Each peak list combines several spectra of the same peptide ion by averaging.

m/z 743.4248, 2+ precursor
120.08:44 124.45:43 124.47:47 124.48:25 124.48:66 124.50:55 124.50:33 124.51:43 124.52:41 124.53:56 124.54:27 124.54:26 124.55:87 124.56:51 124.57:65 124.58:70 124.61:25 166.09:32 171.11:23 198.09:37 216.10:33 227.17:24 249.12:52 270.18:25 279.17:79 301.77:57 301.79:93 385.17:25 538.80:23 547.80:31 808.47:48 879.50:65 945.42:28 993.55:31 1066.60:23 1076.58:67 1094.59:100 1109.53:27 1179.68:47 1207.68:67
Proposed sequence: IARPQEIANTILF (prob. 99%)
PTMs: none | Elemental formula: C68H112N18O19 | Theoretical neutral mass: 1484.8351 Da | Intensity explained: 36% | Bond coverage: 6 of 12 | Source protein: 2,3-dihydro-2,3-dihydroxybenzoate dehydrogenase (entA, P15047) | Protein positions: 212-224 | Species: Escherichia coli
Annotation: 120.08 = imm(F); 166.09 = y_1; 279.17 = y_2; 538.80 = b_10-H2O++; 547.80 = b_10++; 808.47 = b_7; 879.50 = b_8; 993.55 = b_9; 1066.60 = a_10; 1076.58 = b_10-H2O; 1094.59 = b_10; 1179.68 = a_11; 1207.68 = b_11

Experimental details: Sample origin: Escherichia coli. Fragmented by HCD.